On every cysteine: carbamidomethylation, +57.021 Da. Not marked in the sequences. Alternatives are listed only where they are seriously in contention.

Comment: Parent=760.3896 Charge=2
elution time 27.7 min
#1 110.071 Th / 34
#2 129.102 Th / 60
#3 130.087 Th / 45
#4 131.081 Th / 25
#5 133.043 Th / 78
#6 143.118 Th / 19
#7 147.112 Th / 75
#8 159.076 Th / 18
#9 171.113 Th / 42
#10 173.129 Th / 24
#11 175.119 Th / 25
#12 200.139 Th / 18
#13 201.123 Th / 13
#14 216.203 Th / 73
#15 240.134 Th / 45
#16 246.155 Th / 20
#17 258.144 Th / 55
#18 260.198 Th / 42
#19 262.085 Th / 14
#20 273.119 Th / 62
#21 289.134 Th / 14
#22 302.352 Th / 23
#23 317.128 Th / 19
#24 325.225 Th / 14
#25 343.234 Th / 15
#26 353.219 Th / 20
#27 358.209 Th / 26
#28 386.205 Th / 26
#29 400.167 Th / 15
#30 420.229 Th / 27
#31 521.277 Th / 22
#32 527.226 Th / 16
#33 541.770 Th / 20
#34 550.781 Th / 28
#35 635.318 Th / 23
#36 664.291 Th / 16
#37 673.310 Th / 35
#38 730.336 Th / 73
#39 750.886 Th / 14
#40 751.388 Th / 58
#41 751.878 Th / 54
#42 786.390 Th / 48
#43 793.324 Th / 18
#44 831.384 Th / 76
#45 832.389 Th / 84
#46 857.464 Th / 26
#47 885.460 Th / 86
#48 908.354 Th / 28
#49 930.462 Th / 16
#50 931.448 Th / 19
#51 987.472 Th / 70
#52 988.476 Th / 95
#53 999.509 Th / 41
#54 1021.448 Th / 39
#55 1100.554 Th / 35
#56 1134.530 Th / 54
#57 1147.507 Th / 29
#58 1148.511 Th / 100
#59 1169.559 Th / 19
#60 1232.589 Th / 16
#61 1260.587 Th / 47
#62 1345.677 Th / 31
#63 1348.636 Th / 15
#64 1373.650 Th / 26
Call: RLCNELVNTCIK, high, 99%
Modified residues: only the fixed ones
Molecular formula: C62H110N20O20S2
Monoisotopic mass: 1518.7647 Da
Mass error: -0.0 ppm
Bonds covered: 7 of 11
From protein: Dynamin GTPase (QR46_4229, A0A132NNZ5)
Taxon: Giardia duodenalis
Labelled peaks:
#1 110.071 Th / 34 "?"
#2 129.102 Th / 60 "y1-H2O"
#3 130.087 Th / 45 "y1-NH3"
#4 131.081 Th / 25 "?"
#5 133.043 Th / 78 "immonium C(cam)"
#6 143.118 Th / 19 "?"
#7 147.112 Th / 75 "y1"
#8 159.076 Th / 18 "?"
#9 171.113 Th / 42 "?"
#10 173.129 Th / 24 "?"
#11 175.119 Th / 25 "?"
#12 200.139 Th / 18 "?"
#13 201.123 Th / 13 "?"
#14 216.203 Th / 73 "?"
#15 240.134 Th / 45 "?"
#16 246.155 Th / 20 "?"
#17 258.144 Th / 55 "?"
#18 260.198 Th / 42 "y2"
#19 262.085 Th / 14 "?"
#20 273.119 Th / 62 "?"
#21 289.134 Th / 14 "?"
#22 302.352 Th / 23 "?"
#23 317.128 Th / 19 "?"
#24 325.225 Th / 14 "?"
#25 343.234 Th / 15 "?"
#26 353.219 Th / 20 "?"
#27 358.209 Th / 26 "?"
#28 386.205 Th / 26 "?"
#29 400.167 Th / 15 "?"
#30 420.229 Th / 27 "y3"
#31 521.277 Th / 22 "y4"
#32 527.226 Th / 16 "?"
#33 541.770 Th / 20 "b9-H2O^2"
#34 550.781 Th / 28 "b9^2"
#35 635.318 Th / 23 "y5"
#36 664.291 Th / 16 "?"
#37 673.310 Th / 35 "b5"
#38 730.336 Th / 73 "?"
#39 750.886 Th / 14 "?"
#40 751.388 Th / 58 "p-H2O^2"
#41 751.878 Th / 54 "p-NH3^2"
#42 786.390 Th / 48 "b6"
#43 793.324 Th / 18 "?"
#44 831.384 Th / 76 "?"
#45 832.389 Th / 84 "?"
#46 857.464 Th / 26 "a7"
#47 885.460 Th / 86 "b7"
#48 908.354 Th / 28 "?"
#49 930.462 Th / 16 "?"
#50 931.448 Th / 19 "?"
#51 987.472 Th / 70 "?"
#52 988.476 Th / 95 "?"
#53 999.509 Th / 41 "b8"
#54 1021.448 Th / 39 "?"
#55 1100.554 Th / 35 "b9"
#56 1134.530 Th / 54 "?"
#57 1147.507 Th / 29 "?"
#58 1148.511 Th / 100 "?"
#59 1169.559 Th / 19 "?"
#60 1232.589 Th / 16 "y10-H2O"
#61 1260.587 Th / 47 "b10"
#62 1345.677 Th / 31 "y11-H2O"
#63 1348.636 Th / 15 "?"
#64 1373.650 Th / 26 "b11"
Probable co-eluting peptide: VASLCGVTPEEEAR/2 at m/z 759.37, with b2 171.113, y1 175.119, y2 246.155, b3 258.144, y6 730.336, y7 831.384, y9 987.472, y10 1147.507

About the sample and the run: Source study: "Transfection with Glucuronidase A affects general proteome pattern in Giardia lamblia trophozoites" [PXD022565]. Material from Giardia duodenalis assemblage B was analysed. Recorded for this sample: strain: WBC6; material: trophozoites; genotype: wild type (untransfected); medium: modified TYI-S-33. The protein sample was treated with trypsin for digestion. Measured on Q Exactive HF (HCD).